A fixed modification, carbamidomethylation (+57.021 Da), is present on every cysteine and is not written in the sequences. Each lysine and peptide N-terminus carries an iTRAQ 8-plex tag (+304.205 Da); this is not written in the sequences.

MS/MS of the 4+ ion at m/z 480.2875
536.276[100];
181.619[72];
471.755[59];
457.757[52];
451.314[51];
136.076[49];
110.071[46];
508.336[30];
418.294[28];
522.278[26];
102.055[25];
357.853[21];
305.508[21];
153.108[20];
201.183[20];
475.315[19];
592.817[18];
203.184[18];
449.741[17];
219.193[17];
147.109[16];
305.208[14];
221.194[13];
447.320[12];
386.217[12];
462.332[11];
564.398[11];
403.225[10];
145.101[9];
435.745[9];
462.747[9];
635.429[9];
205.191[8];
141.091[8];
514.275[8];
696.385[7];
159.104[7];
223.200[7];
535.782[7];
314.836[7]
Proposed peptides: {"NRETHEIVALK": 0.99}
Modified residues: only the fixed ones
Formula: C70[13C]14H144N24[15N]2O24
Precursor error: -2.5 ppm
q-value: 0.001
Order not fixed by the main ion series: N1-T4, V8-A9
Annotation: y1 at 451.314; y2 at 564.398; b4++ at 403.225; b5++ at 471.755; b5+++ at 314.836; b6++ at 536.276; b6+++ at 357.853; b7++ at 592.817; b5-H2O++ at 462.747; immonium E at 102.055; immonium H at 110.071

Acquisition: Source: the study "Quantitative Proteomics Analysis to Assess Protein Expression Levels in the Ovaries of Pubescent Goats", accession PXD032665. Source species: Capra hircus. Sample details: strain: Anhui white goat; material: ovary; itraq mix: prepubertal and pubertal ovaries. Digestion was done with trypsin. Data acquired on Q Exactive HF.